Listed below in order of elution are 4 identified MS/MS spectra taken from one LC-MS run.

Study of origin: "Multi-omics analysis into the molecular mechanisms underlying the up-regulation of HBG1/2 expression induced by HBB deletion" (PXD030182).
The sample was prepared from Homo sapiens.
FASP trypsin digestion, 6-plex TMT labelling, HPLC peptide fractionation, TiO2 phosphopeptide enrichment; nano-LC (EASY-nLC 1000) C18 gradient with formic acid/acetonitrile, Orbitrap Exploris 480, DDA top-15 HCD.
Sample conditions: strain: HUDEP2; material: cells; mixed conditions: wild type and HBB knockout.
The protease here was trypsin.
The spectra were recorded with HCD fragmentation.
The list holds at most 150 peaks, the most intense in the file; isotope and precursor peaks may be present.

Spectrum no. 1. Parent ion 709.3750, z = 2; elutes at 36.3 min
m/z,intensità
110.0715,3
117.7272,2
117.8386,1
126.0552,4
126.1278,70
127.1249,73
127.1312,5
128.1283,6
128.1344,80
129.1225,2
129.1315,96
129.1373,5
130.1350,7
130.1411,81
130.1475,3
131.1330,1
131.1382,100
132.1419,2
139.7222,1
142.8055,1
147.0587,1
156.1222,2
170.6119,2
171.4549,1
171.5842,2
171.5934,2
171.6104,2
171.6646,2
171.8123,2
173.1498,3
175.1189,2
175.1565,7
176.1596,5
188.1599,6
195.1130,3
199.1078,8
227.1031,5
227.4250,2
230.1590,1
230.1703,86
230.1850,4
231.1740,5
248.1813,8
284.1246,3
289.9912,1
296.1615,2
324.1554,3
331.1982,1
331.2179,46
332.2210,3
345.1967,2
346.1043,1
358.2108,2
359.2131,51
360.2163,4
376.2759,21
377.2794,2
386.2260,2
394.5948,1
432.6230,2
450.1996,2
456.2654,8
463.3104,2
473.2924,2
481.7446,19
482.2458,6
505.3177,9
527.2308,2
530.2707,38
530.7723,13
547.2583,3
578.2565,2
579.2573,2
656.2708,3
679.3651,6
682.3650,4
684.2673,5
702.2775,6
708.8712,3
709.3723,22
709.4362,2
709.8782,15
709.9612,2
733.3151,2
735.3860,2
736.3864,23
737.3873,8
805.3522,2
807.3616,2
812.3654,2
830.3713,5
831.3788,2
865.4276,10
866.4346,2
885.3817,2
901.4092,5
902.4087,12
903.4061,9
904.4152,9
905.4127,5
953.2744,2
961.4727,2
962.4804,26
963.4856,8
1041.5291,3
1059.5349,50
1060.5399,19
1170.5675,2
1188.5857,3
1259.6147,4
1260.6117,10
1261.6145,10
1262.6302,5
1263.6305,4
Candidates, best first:
  [+229.1629]-EPPEGC[+71.0371]EK[+229.1629] [good, 90%]
Protein match: Protein FAM117A (FAM117A, Q9C073) | Residues: 339-346 | Organism: Homo sapiens
Identified fragments: tag reporter (126.1278); tag reporter (127.1249); tag reporter (127.1312); tag reporter (128.1283); tag reporter (128.1344); tag reporter (129.1315); tag reporter (129.1373); tag reporter (130.1350); tag reporter (130.1411); tag reporter (130.1475); tag reporter (131.1330); tag reporter (131.1382); tag reporter M+1 (132.1419); int PP (195.1130); int PE-CO (199.1078); int PE (227.1031); cleaved tag (230.1703); cleaved tag M+1 (231.1740); int PEG (284.1246); int PPE (324.1554); a1 (331.2179); a1 M+1 (332.2210); b1 (359.2131); b1 M+1 (360.2163); y1 (376.2759); y1 M+1 (377.2794); b2 (456.2654); y6++ (481.7446); y6++ M+1 (482.2458); y2 (505.3177); y7++ (530.2707); y7++ M+1 (530.7723); y3 (679.3651); b4 (682.3650); int PPEGC[+71.0371]E (684.2673); prec++ (709.3723); prec++ M+1 (709.8782); y4 (736.3864); y4 M+1 (737.3873); y5 (865.4276); y5 M+1 (866.4346); y6 (962.4804); y6 M+1 (963.4856); y7-H2O (1041.5291); y7 (1059.5349); y7 M+1 (1060.5399)

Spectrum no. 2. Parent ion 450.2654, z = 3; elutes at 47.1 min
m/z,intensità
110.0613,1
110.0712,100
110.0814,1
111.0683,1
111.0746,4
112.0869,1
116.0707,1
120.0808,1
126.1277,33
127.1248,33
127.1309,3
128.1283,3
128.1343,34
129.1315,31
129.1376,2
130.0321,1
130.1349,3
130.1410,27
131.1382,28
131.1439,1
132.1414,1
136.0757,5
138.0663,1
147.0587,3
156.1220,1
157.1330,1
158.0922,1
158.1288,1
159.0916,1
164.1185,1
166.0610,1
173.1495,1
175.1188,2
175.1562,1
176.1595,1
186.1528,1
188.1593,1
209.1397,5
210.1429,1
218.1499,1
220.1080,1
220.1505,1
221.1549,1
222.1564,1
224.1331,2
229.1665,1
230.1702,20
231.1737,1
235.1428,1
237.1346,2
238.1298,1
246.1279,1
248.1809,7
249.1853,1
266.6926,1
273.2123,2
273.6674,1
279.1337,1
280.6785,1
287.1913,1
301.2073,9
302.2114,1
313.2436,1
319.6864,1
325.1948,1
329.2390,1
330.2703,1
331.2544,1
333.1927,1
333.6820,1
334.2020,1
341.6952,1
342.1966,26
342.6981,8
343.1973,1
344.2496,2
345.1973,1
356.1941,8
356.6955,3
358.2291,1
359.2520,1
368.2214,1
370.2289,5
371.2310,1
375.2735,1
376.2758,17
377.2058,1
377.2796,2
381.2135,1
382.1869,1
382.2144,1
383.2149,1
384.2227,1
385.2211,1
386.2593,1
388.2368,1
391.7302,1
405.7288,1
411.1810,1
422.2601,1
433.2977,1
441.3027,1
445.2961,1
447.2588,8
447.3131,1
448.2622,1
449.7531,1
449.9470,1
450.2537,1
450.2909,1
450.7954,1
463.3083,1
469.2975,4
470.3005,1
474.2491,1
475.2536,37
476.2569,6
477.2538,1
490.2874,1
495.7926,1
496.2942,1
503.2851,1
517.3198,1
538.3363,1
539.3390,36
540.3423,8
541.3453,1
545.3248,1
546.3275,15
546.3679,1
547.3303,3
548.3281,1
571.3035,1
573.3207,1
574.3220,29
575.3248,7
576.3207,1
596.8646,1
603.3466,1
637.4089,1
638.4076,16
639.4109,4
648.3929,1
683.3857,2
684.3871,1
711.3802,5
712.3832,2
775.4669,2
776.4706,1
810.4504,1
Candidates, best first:
  [+229.1629]-AC[+71.0371]VHVYK[+229.1629] [good, 90%]
Protein match: Vacuolar protein sorting-associated protein 18 homolog (VPS18, Q9P253) | Residues: 712-718 | Organism: Homo sapiens
Identified fragments: immonium H (110.0712); immonium H M+1 (111.0746); tag reporter (126.1277); tag reporter (127.1248); tag reporter (127.1309); tag reporter (128.1283); tag reporter (128.1343); tag reporter (129.1315); tag reporter (129.1376); tag reporter (130.1349); tag reporter (130.1410); tag reporter (131.1382); tag reporter (131.1439); tag reporter M+1 (132.1414); immonium Y (136.0757); int VH-CO (209.1397); int VH-CO M+1 (210.1429); cleaved tag (230.1702); cleaved tag M+1 (231.1737); int VH (237.1346); a1 (273.2123); b1 (301.2073); b1 M+1 (302.2114); b4++ (356.1941); b4++ M+1 (356.6955); y1-NH3 (359.2520); y1 (376.2758); y1 M+1 (377.2796); y4++ (388.2368); b5++ (405.7288); int C[+71.0371]VH (411.1810); a2 (447.2588); a2 M+1 (448.2622); b2 (475.2536); b2 M+1 (476.2569); y2 (539.3390); y2 M+1 (540.3423); y2 M+2 (541.3453); a3 (546.3275); a3 M+1 (547.3303); b3 (574.3220); b3 M+1 (575.3248); y3 (638.4076); y3 M+1 (639.4109); a4 (683.3857); a4 M+1 (684.3871); b4 (711.3802); b4 M+1 (712.3832); y4 (775.4669); y4 M+1 (776.4706); b5 (810.4504)

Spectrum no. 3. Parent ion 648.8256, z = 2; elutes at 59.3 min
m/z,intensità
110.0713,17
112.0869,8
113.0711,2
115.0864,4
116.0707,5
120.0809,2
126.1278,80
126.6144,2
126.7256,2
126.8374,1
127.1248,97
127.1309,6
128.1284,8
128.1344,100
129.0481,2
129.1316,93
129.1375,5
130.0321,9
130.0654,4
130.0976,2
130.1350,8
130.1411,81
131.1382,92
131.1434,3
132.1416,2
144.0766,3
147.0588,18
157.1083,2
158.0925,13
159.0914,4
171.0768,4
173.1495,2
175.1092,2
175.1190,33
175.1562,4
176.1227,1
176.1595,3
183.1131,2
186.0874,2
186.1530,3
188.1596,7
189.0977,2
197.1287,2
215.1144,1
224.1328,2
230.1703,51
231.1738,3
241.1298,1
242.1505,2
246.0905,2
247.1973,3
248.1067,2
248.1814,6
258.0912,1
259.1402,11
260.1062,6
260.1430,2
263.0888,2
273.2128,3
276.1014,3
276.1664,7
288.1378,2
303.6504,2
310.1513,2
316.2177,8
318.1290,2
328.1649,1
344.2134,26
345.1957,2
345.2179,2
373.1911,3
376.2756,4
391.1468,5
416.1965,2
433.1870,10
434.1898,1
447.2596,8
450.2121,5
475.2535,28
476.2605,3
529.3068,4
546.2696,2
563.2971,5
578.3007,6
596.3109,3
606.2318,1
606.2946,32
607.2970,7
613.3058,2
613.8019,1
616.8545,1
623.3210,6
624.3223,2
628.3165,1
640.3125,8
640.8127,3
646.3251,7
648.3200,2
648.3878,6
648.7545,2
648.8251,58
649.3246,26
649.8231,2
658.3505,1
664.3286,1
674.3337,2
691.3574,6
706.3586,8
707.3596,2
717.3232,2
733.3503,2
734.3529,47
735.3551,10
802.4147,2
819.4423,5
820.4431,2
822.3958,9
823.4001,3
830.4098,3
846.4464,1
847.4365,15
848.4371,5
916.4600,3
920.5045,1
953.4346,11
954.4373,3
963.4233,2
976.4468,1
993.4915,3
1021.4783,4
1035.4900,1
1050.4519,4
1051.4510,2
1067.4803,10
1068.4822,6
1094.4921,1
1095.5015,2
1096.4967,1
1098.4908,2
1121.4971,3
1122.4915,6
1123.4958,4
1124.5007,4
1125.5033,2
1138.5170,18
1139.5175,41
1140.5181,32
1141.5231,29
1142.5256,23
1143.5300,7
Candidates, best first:
  [+229.1629]-NMMQLC[+71.0371]TR [good, 90%]
Protein match: Serine-protein kinase ATM (ATM, Q13315) | Residues: 778-785 | Organism: Homo sapiens
Identified fragments: immonium R-NH3 (112.0869); tag reporter (126.1278); tag reporter (127.1248); tag reporter (127.1309); tag reporter (128.1284); tag reporter (128.1344); tag reporter (129.1316); tag reporter (129.1375); tag reporter (130.1350); tag reporter (130.1411); tag reporter (131.1382); tag reporter (131.1434); tag reporter M+1 (132.1416); y1-H2O (157.1083); y1-NH3 (158.0925); y1 (175.1190); y1 M+1 (176.1227); cleaved tag (230.1703); cleaved tag M+1 (231.1738); int QL (242.1505); int C[+71.0371]T-CO (248.1067); int C[+71.0371]T-H2O (258.0912); y2-NH3 (259.1402); int MQ (260.1062); int LC[+71.0371]-CO (260.1430); int MM (263.0888); int C[+71.0371]T (276.1014); y2 (276.1664); int LC[+71.0371] (288.1378); a1 (316.2177); b1 (344.2134); b1 M+1 (345.2179); int MQL (373.1911); int MMQ (391.1468); int QLC[+71.0371] (416.1965); y3-NH3 (433.1870); y3-NH3 M+1 (434.1898); a2 (447.2596); y3 (450.2121); b2 (475.2535); b2 M+1 (476.2605); y4-NH3 (546.2696); y4 (563.2971); a3 (578.3007); b3 (606.2946); b3 M+1 (607.2970); prec-NH3++ (640.3125); prec-NH3++ M+1 (640.8127); prec++ (648.8251); prec++ M+1 (649.3246); prec++ M+2 (649.8231); y5-NH3 (674.3337); y5 (691.3574); a4 (706.3586); a4 M+1 (707.3596); b4-NH3 (717.3232); b4 (734.3529); b4 M+1 (735.3551); a5 (819.4423); a5 M+1 (820.4431); y6 (822.3958); y6 M+1 (823.4001); b5-NH3 (830.4098); b5 (847.4365); b5 M+1 (848.4371); y7 (953.4346); y7 M+1 (954.4373); a6 (993.4915); b6 (1021.4783)

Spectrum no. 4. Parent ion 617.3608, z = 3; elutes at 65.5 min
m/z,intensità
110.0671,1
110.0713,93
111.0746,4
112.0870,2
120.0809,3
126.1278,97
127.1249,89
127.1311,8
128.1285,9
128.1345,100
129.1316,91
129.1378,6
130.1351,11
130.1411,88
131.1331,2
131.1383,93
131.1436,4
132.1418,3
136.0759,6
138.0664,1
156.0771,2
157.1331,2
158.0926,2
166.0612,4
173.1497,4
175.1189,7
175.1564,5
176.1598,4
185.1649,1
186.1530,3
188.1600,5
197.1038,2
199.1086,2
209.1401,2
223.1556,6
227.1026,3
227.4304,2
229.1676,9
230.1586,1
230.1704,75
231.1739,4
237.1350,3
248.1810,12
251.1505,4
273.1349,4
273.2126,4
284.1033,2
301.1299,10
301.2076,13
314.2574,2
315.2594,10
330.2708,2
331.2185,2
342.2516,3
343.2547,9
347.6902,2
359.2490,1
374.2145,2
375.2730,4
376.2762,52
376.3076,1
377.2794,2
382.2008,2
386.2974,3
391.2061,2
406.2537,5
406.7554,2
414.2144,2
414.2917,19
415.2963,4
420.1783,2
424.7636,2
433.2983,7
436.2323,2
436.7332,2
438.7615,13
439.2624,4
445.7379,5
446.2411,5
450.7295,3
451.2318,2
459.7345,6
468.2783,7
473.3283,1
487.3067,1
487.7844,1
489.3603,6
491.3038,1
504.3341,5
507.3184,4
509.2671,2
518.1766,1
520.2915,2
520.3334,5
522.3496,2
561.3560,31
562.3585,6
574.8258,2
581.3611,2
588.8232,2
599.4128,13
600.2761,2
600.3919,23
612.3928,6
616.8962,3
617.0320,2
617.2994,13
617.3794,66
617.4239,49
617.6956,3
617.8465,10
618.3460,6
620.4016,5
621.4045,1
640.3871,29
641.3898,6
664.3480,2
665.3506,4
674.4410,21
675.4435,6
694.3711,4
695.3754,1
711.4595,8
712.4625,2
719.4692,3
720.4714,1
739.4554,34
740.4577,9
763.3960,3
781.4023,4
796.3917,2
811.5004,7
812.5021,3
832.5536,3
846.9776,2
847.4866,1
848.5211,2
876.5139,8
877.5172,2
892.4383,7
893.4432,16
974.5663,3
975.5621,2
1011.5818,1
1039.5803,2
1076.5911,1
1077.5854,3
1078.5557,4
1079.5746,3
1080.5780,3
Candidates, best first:
  (+229.16)-ALPEVHYHLGQK(+229.16) [firm, 99%]
Backbone bonds with an ion: 10 of 11 | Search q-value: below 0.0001 | Protein match: Galactose-1-phosphate uridylyltransferase (GALT, P07902) | Residues: 360-371 | Organism: Homo sapiens
Identified fragments: immonium H (110.0713); immonium H M+1 (111.0746); tag reporter (126.1278); tag reporter (127.1249); tag reporter (127.1311); tag reporter (128.1285); tag reporter (128.1345); tag reporter (129.1316); tag reporter (129.1378); tag reporter (130.1351); tag reporter (130.1411); tag reporter (131.1331); tag reporter (131.1383); tag reporter (131.1436); tag reporter M+1 (132.1418); immonium Y (136.0759); int PE-CO (199.1086); int VH-CO (209.1401); int HL-CO (223.1556); int PE (227.1026); cleaved tag (230.1704); cleaved tag M+1 (231.1739); int VH (237.1350); int HL (251.1505); int HY-CO (273.1349); a1 (273.2126); int HY (301.1299); b1 (301.2076); y1-NH3 (359.2490); y1 (376.2762); y1 M+1 (377.2794); a2 (386.2974); y5++ (406.2537); y5++ M+1 (406.7554); int YHL (414.2144); b2 (414.2917); b2 M+1 (415.2963); int HLGQ (436.2323); b6++ (438.7615); b6++ M+1 (439.2624); y2-NH3 (487.3067); y6++ (487.7844); y2 (504.3341); b7++ (520.2915); y3 (561.3560); y3 M+1 (562.3585); b8++ (588.8232); a4 (612.3928); b4 (640.3871); b4 M+1 (641.3898); y4 (674.4410); y4 M+1 (675.4435); a5 (711.4595); a5 M+1 (712.4625); b5 (739.4554); b5 M+1 (740.4577); y5 (811.5004); y5 M+1 (812.5021); a6 (848.5211); b6 (876.5139); b6 M+1 (877.5172); y6 (974.5663); y6 M+1 (975.5621); a7 (1011.5818); b7 (1039.5803)